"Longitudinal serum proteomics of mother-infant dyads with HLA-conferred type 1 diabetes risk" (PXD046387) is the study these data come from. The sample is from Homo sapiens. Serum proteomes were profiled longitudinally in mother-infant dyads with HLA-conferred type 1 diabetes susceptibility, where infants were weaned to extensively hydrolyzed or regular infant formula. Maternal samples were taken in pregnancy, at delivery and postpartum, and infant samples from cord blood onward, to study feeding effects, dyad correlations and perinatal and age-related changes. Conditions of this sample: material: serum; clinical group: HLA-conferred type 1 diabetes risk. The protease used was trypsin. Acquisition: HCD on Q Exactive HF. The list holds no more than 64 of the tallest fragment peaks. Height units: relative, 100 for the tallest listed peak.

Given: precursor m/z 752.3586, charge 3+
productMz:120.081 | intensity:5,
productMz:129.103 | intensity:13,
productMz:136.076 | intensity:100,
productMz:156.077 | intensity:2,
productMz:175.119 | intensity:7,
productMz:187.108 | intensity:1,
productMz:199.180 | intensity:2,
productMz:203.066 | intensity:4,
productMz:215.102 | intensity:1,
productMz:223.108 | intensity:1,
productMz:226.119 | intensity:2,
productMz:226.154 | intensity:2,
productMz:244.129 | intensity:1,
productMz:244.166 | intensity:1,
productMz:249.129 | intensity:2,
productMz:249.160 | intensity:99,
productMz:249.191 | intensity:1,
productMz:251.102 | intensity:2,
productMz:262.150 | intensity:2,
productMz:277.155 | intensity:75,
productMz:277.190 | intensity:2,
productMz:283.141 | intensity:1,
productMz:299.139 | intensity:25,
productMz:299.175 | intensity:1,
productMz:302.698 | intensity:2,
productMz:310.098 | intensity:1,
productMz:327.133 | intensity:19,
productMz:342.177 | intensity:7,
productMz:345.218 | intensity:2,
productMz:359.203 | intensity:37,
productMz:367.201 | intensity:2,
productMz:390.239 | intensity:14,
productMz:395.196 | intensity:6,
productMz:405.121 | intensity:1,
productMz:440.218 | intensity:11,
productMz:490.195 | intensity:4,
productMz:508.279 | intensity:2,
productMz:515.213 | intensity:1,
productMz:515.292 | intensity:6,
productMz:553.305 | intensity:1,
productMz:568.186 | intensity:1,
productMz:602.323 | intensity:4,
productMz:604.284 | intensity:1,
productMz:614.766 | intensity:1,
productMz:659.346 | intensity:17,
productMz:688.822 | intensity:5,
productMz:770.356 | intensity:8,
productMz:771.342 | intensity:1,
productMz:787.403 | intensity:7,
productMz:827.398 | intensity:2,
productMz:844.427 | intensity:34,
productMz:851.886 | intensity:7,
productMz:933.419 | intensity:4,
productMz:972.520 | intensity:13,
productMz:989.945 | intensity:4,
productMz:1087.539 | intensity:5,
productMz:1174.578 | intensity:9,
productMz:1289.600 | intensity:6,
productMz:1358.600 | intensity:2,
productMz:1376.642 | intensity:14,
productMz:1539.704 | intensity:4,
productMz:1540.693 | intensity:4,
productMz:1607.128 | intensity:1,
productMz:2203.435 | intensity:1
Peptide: YLLYYYSDSDKGQGSGVPSR
Conf.: 0.99
Alternatives: none
Modified residues: none
Theoretical neutral mass: 2254.0542 Da
Error: -0.1 ppm
Source protein: Immunoglobulin lambda variable 5-37 (IGLV5-37, A0A075B6J1)
Residues: 67-86
Species: Homo sapiens
Interpreted peaks: 136.076 immonium Y, 175.119 y(1), 203.066 int. SD, 223.108 int. YS-CO, 244.129 int. DK, 249.160 a(2), 251.102 int. YS, 262.150 y(2), 277.155 b(2), 299.139 int. YY-CO, 327.133 int. YY, 342.177 y(3)-NH3, 359.203 y(3), 390.239 b(3), 440.218 int. LYY, 490.195 int. YYY, 515.292 y(5), 553.305 b(4), 602.323 y(6), 659.346 y(7), 688.822 y(14)^2, 770.356 y(15)^2, 787.403 y(8), 827.398 y(9)-NH3, 844.427 y(9), 851.886 y(16)^2, 933.419 y(17)^2, 972.520 y(10), 989.945 y(18)^2, 1087.539 y(11), 1174.578 y(12), 1289.600 y(13), 1376.642 y(14), 1539.704 y(15)